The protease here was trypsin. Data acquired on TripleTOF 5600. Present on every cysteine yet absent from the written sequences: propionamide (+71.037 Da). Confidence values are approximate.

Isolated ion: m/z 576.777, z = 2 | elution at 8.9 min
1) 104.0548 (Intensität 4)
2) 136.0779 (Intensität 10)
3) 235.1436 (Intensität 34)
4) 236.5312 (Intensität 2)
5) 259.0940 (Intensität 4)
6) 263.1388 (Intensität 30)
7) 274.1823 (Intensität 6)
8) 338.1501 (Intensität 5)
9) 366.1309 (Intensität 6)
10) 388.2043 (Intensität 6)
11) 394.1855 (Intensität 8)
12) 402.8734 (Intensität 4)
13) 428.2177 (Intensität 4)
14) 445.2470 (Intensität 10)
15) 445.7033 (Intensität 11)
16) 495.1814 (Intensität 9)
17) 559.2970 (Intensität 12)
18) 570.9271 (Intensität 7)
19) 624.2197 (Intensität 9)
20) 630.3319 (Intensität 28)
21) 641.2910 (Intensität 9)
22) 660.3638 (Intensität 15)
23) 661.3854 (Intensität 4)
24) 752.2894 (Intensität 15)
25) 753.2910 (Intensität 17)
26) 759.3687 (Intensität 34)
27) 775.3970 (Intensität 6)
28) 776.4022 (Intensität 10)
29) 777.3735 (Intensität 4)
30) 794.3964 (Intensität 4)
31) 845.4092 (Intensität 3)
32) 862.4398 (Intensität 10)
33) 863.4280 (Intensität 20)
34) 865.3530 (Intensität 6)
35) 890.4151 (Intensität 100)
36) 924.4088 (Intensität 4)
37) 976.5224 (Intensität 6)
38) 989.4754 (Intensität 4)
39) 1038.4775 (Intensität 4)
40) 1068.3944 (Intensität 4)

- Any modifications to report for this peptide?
  The answer is no.

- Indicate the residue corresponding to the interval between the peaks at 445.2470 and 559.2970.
  The observed gap, 114.0500, agrees with the residue mass of asparagine (N), 114.0429.

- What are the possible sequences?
  YVMEANGNVR (99%)

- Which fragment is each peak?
  imm M 104.0548 | imm Y 136.0779 | a2 235.1436 | b2 263.1388 | y2 274.1823 | b3 394.1855 | y4-NH3 428.2177 | y4 445.2470 | y8++ 445.7033 | y5 559.2970 | y6 630.3319 | y7 759.3687 | y8 890.4151 | y9 989.4754

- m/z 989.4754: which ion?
  The ion at m/z 989.4754 is y9, corresponding to the last 9 residues (VMEANGNVR), charge 1+.